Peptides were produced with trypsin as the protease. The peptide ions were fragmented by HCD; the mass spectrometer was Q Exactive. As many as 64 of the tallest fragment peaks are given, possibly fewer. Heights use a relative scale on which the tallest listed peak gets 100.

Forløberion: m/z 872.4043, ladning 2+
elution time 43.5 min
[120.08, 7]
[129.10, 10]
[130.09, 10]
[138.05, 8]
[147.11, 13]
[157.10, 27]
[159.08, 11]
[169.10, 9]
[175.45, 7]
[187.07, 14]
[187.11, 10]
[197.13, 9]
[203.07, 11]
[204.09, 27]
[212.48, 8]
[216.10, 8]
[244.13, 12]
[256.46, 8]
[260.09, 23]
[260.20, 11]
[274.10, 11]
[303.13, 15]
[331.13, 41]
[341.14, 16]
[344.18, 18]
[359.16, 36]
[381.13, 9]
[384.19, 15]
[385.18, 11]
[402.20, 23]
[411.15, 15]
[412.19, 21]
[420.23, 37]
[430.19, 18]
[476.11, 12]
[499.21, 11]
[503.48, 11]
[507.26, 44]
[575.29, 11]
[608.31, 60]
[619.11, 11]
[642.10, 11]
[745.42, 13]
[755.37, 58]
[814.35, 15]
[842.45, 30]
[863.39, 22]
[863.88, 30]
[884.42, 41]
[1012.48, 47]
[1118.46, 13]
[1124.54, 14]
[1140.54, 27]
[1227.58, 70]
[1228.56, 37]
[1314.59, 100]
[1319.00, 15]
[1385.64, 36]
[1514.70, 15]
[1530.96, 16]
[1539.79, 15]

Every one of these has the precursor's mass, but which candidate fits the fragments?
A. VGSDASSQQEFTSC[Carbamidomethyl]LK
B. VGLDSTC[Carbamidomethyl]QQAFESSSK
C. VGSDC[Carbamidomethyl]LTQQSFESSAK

Choice A (VGSDASSQQEFTSC[Carbamidomethyl]LK). Matched ions (b and y): 16 for A, 2 for B and 5 for C.

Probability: 99%
Marked peaks:
* 147.11 = y1+
* 260.20 = y2+
* 420.23 = y3+
* 507.26 = y4+
* 608.31 = y5+
* 755.37 = y6+
* 884.42 = y7+
* 1012.48 = y8+
* 1140.54 = y9+
* 1227.58 = y10+
* 1314.59 = y11+
* 1385.64 = y12+
* 157.10 = b2+
* 244.13 = b3+
* 359.16 = b4+
* 430.19 = b5+
* 130.09 = y1-NH3+
* 814.35 = y15-NH3++
* 341.14 = b4-H2O+
* 412.19 = b5-H2O+
* 499.21 = b6-H2O+
* 129.10 = a2+
* 402.20 = a5+
* 863.39 = precursor-H2O++
* 863.88 = precursor-NH3++
* 159.08 = int(AS)
* 187.07 = int(DA)
* 203.07 = int(SD)
* 216.10 = int(SQ)
* 260.09 = int(GSD)
* 274.10 = int(SDA)
* 303.13 = int(SSQ)
* 331.13 = int(GSDA)
* 120.08 = Imm-F